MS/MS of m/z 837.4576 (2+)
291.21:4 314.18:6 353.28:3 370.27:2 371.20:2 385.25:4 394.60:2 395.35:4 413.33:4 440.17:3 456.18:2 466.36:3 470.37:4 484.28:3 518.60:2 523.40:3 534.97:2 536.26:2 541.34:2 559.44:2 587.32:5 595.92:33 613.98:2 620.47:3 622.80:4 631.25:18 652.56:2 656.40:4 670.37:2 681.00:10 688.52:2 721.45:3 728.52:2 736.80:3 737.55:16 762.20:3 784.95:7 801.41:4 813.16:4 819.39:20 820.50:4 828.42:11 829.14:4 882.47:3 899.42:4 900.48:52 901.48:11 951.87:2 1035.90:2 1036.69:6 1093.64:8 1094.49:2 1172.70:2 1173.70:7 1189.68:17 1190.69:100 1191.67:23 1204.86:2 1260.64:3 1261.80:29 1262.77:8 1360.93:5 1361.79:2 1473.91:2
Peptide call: SILVAPGK(+8.01)PFGENGNR(+10.01)
Posterior probability: 0.99
Close rivals: none
Monoisotopic mass: 1672.9016 Da
Bonds covered: 9 of 15
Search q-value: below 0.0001
Organism: Staphylococcus aureus
Measured neutral mass: 1672.901 Da
Residues the ladder does not order: S1-I2, P9-F10, G11-E12, N13-R16
Fragment matches:
b3	314.18
a4	385.25
b4-H2O	395.35
b4	413.33
b5-H2O	466.36
y4	470.37
b5	484.28
y11²⁺	595.92
b7-H2O	620.47
y12²⁺	631.25
y6	656.40
y13²⁺	681.00
y14²⁺	737.55
precursor-H2O²⁺	828.42
y8-H2O	882.47
y8	900.48
y8 13C	901.48
y9	1036.69
y10	1093.64
y10 13C	1094.49
y11-H2O	1172.70
y11-NH3	1173.70
y11	1190.69
y11 13C	1191.67
b12	1204.86
y12	1261.80
y12 13C	1262.77
y13	1360.93
y13 13C	1361.79

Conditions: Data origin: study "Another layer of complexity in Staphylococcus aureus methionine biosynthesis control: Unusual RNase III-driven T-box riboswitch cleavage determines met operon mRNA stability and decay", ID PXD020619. The sample material stems from Staphylococcus aureus subsp. aureus str. Newman. Proteins were digested with trypsin. Fragment m/z values are accurate only to about 0.5.